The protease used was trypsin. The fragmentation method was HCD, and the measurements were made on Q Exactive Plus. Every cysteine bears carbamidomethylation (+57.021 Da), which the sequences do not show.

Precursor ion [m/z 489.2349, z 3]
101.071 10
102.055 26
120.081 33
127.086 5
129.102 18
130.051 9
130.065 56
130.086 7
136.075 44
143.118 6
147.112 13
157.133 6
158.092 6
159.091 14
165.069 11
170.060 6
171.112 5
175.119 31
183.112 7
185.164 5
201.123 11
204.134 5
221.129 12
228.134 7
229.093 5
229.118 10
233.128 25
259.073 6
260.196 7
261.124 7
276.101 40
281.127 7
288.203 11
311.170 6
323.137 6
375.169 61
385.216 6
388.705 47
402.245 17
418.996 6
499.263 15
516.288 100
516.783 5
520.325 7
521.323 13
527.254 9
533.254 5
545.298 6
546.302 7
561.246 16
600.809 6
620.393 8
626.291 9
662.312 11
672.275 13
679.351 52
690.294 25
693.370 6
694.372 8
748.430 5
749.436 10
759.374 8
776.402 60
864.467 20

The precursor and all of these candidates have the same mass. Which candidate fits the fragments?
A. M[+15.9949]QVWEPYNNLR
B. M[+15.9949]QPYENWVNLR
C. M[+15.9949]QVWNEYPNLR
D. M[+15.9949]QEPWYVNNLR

A, which is M[+15.9949]QVWEPYNNLR. Matched ions (b and y): 11 for A, 4 for B, 6 for C and 5 for D.

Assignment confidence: high
Fragment assignments: 175.12 y1, 288.20 y2, 402.25 y3, 516.29 y4, 679.35 y5, 776.40 y6, 388.71 y6²⁺, 276.10 b2, 375.17 b3, 561.25 b4, 690.29 b5, 158.09 y1-NH3, 385.22 y3-NH3, 499.26 y4-NH3, 759.37 y6-NH3, 259.07 b2-NH3, 311.17 b3-CH4SO, 626.29 b5-CH4SO, 672.28 b5-H2O, 533.25 a4, 228.13 internal-QV, 229.09 internal-NN, 233.13 internal-PY-CO, 261.12 internal-PY, 101.07 Q immonium, 102.06 E immonium, 136.08 Y immonium, 159.09 W immonium